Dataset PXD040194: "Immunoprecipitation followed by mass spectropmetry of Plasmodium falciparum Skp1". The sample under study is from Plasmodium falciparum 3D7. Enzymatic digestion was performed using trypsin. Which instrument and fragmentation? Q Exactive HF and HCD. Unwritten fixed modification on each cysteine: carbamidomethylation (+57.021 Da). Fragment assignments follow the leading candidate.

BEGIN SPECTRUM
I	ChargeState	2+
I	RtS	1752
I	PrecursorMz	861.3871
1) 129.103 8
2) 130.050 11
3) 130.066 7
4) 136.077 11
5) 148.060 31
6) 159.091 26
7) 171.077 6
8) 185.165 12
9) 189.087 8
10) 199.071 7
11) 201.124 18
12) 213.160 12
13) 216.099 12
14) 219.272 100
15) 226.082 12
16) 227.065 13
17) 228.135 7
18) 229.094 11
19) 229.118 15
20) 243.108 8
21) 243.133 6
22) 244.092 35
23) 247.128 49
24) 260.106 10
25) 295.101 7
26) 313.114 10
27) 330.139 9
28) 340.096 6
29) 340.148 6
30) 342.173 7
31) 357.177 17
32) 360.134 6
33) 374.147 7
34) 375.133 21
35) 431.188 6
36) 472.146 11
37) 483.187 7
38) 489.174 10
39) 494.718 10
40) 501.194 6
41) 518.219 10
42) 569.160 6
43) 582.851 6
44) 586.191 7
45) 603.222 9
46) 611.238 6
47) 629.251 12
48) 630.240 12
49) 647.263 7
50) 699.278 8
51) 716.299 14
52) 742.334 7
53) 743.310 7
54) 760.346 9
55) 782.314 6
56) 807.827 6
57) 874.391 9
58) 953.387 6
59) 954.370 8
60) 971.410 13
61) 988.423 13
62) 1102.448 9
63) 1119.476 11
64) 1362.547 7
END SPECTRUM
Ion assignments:
148.060: y1 +E
247.128: y2 +V
189.087: b2 +TS
431.188: b4 +QN
518.219: b5 +S
647.263: b6 +E
760.346: b7 +L
874.391: b8 +N
988.423: b9 +N
1119.476: b10 +M
1362.547: b12 +QD
130.050: y1-H2O
229.118: y2-H2O
171.077: b2-H2O
501.194: b5-NH3
629.251: b6-H2O
630.240: b6-NH3
742.334: b7-H2O
743.310: b7-NH3
971.410: b9-NH3
1102.448: b10-NH3
330.139: internal-SQN
357.177: internal-ELN
360.134: internal-NNM
374.147: internal-NMQ
375.133: internal-MQD
489.174: internal-NMQD
Possible peptides:
#1 TSQNSELNNMQDLVE: 99%
Mods: none
Calculated monoisotopic mass: 1720.7574 Da
Share of listed intensity explained: 42%
Bonds covered: 11 of 14
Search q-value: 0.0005
From protein: Keratin, type II cytoskeletal 2 epidermal (KRT2, P35908)
Protein's organism: Homo sapiens
Observed mass: 1720.760 Da
Cleavage: one end was not made by the enzyme
Order not shown by the fragments: T1-S2, Q3-N4, Q11-D12